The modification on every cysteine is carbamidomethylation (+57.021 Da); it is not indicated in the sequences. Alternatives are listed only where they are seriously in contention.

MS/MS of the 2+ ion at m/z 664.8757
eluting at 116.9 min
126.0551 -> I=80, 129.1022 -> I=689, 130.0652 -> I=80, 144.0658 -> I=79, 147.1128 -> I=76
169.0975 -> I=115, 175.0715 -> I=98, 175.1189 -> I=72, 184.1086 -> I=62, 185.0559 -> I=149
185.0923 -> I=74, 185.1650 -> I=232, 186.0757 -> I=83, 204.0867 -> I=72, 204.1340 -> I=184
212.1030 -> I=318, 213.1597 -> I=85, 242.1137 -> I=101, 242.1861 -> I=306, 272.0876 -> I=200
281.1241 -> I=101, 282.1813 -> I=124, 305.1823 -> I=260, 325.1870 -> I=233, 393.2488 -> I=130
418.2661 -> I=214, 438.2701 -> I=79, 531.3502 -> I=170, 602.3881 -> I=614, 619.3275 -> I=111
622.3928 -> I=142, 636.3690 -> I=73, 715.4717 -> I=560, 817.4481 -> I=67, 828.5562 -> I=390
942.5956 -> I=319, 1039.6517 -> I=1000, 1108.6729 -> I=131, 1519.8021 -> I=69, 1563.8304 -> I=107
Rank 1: DSSPNLIAILTGK
Confidence in the match: 99%
Molecular formula: C58H101N15O20; Calculated mass: 1327.7347 Da; Explained intensity: 74%; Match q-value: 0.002; Source protein: Uncharacterized protein LOC725661 (LOC725661, A0A7M7G858); Position in protein: 155-167; Neutral mass: 1327.737 Da; Order not shown by the fragments: D1-S3
Fragment annotation:
126.0551 -> I=80 (none), 129.1022 -> I=689 (y1-H2O), 130.0652 -> I=80 (none), 144.0658 -> I=79 (none), 147.1128 -> I=76 (y1)
169.0975 -> I=115 (none), 175.0715 -> I=98 (a2), 175.1189 -> I=72 (none), 184.1086 -> I=62 (internal PN-CO), 185.0559 -> I=149 (b2-H2O)
185.0923 -> I=74 (internal SP), 185.1650 -> I=232 (none), 186.0757 -> I=83 (none), 204.0867 -> I=72 (none), 204.1340 -> I=184 (y2)
212.1030 -> I=318 (internal PN), 213.1597 -> I=85 (none), 242.1137 -> I=101 (none), 242.1861 -> I=306 (none), 272.0876 -> I=200 (b3-H2O)
281.1241 -> I=101 (none), 282.1813 -> I=124 (none), 305.1823 -> I=260 (y3), 325.1870 -> I=233 (internal PNL), 393.2488 -> I=130 (none)
418.2661 -> I=214 (y4), 438.2701 -> I=79 (internal PNLI), 531.3502 -> I=170 (y5), 602.3881 -> I=614 (y6), 619.3275 -> I=111 (none)
622.3928 -> I=142 (internal PNLIAI), 636.3690 -> I=73 (none), 715.4717 -> I=560 (y7), 817.4481 -> I=67 (none), 828.5562 -> I=390 (y8)
942.5956 -> I=319 (y9), 1039.6517 -> I=1000 (y10), 1108.6729 -> I=131 (y11-H2O), 1519.8021 -> I=69 (none), 1563.8304 -> I=107 (none)

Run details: Origin (species): Apis mellifera. Enzyme used for proteolysis: trypsin. The spectra were recorded on Q Exactive HF-X.